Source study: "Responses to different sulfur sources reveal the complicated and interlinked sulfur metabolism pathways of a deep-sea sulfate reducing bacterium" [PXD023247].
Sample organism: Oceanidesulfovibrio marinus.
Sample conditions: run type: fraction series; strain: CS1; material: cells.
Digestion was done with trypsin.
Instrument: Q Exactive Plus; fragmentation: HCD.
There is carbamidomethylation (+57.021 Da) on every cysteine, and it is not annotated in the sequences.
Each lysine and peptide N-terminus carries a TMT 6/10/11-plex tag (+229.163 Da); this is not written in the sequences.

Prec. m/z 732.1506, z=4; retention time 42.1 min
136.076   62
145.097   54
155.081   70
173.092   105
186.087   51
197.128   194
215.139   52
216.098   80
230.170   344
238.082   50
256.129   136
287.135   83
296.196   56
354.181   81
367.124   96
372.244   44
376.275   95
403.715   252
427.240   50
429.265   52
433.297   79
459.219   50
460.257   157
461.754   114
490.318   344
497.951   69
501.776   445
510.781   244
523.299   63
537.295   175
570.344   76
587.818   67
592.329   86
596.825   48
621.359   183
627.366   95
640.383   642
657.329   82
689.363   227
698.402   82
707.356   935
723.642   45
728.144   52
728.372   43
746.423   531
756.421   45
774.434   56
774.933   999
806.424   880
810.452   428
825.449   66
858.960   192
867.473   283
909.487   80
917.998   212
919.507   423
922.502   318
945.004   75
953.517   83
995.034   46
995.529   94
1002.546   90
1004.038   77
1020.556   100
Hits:
#1 AAGYDVLTATNAGPDKPGFMGGK 0.99
Calculated mass: 2924.5675 Da | Share of listed intensity explained: 77% | Backbone bonds with an ion: 19 of 22 | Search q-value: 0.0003 | Precursor neutral mass: 2924.573 Da | Order taken from the database: A1-A2, P14-D15, G18-F19
Identified fragments:
- y11^2+, 774.933
- b5, 707.356
- b6, 806.424
- y8^2+, 640.383
- y10^2+, 746.423
- y12^2+, 810.452
- b7, 919.507
- y3, 490.318
- intact tag, 230.170
- y7, 922.502
- y13^2+, 867.473
- y14^2+, 917.998
- internal LT-H2O, 197.128
- y13-NH3^2+, 858.960
- y4, 621.359
- y7^2+, 461.754
- internal TA, 173.092
- b8, 1020.556
- y1, 376.275
- internal GPDK, 627.366
- y16-NH3^2+, 995.529
- b16^2+, 1002.546
- b4, 592.329
- y15^2+, 953.517
- internal ATN, 287.135
- internal TN, 216.098
- y14-NH3^2+, 909.487
- y2, 433.297
- y16^2+, 1004.038
- internal PDK, 570.344
- y15-NH3^2+, 945.004
- internal GP, 155.081
- y10^3+, 497.951
- y6, 825.449
- Imm-Y, 136.076
- internal TA-CO, 145.097
- internal LT, 215.139
- b3, 429.265
- internal NA, 186.087
- y16-H2O^2+, 995.034
- b2, 372.244